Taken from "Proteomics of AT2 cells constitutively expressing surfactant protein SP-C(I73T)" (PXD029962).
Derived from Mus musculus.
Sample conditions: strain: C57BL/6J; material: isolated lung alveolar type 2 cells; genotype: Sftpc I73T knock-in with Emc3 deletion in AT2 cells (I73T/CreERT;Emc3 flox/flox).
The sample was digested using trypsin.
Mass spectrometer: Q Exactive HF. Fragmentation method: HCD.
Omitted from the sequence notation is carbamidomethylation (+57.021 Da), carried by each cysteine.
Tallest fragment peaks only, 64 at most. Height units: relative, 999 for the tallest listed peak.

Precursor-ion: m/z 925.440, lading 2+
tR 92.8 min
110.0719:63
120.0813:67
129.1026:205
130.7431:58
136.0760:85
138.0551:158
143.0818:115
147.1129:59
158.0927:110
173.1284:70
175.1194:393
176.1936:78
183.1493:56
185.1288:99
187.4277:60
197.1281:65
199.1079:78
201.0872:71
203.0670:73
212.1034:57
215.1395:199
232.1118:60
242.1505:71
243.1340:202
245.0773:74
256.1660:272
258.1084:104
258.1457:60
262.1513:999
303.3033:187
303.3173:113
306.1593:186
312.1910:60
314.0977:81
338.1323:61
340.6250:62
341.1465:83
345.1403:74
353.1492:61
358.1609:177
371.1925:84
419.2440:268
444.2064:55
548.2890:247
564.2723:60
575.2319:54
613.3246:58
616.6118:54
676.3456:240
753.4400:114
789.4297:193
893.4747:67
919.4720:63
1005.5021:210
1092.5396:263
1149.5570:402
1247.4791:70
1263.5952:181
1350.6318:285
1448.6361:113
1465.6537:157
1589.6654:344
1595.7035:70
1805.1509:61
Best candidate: AALEDSNGSSELQEIMR
Probability: 0.99
Modifications: none; Elemental formula: C74H124N22O31S; Calculated mass: 1848.8524 Da; Intensity explained: 53%; Bond coverage: 14 of 16; Protein match: Epidermal growth factor receptor kinase substrate 8 (Eps8, Q08509); Organism: Mus musculus; Observed mass: 1848.865 Da
Fragment assignments:
| m/z | ion |
|---|---|
| 143.0818 | b2 |
| 158.0927 | y1-NH3 |
| 175.1194 | y1 |
| 185.1288 | internal AL |
| 203.0670 | internal DS |
| 215.1395 | internal LE-CO |
| 242.1505 | internal LQ |
| 243.1340 | internal LE |
| 245.0773 | internal ED |
| 256.1660 | b3 |
| 258.1084 | internal QE |
| 306.1593 | y2 |
| 358.1609 | internal LED |
| 371.1925 | internal ELQ |
| 419.2440 | y3 |
| 548.2890 | y4 |
| 676.3456 | y5 |
| 789.4297 | y6 |
| 1005.5021 | y8 |
| 1092.5396 | y9 |
| 1149.5570 | y10 |
| 1263.5952 | y11 |
| 1350.6318 | y12 |
| 1448.6361 | y13-NH3 |
| 1465.6537 | y13 |